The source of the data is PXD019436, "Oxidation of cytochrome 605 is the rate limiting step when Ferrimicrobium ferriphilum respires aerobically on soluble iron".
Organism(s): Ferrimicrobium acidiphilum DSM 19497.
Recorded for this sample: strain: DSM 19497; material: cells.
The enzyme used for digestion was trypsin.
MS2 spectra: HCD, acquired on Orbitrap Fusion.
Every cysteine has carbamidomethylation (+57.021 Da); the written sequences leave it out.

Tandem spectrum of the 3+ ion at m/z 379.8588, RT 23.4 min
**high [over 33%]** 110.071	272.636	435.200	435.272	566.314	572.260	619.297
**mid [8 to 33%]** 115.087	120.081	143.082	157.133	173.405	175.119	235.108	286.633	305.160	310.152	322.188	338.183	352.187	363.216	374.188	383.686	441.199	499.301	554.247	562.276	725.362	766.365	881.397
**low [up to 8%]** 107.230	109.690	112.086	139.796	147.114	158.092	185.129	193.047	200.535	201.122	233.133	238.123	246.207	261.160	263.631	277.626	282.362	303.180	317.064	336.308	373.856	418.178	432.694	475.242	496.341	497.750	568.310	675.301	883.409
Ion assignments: 175.119 = y1; 322.188 = y2; 435.272 = y3; 566.314 = y4; 352.187 = y5++; 435.200 = b3; 572.260 = b4; 286.633 = b4++; 158.092 = y1-NH3; 305.160 = y2-NH3; 418.178 = b3-NH3; 554.247 = b4-H2O; 277.626 = b4-H2O++; 373.856 = precursor-H2O+++; 374.188 = precursor-NH3+++; 261.160 = internal LF; 110.071 = Imm-H; 112.086 = Imm-R-NH3; 120.081 = Imm-F
Plausible peptides:
- RYDHMLFR [99%]
Mods: none
Chemical formula: C51H76N16O12S
Theoretical neutral mass: 1136.5549 Da
Precursor mass error: -0.3 ppm
Explained intensity: 55%
Bonds covered: 5 of 7
Protein match: Phosphoribosylformylglycinamidine synthase subunit PurL (purL, A0A0D8FVE9)
Taxon: Ferrimicrobium acidiphilum
Measured neutral mass: 1136.555 Da
Probable second peptide in the scan: AAIDFGSHYR (3+), giving 143.082 = b2; 338.183 = y2; 475.242 = y3; 562.276 = y4; 619.297 = y5; 766.365 = y6; 881.397 = y7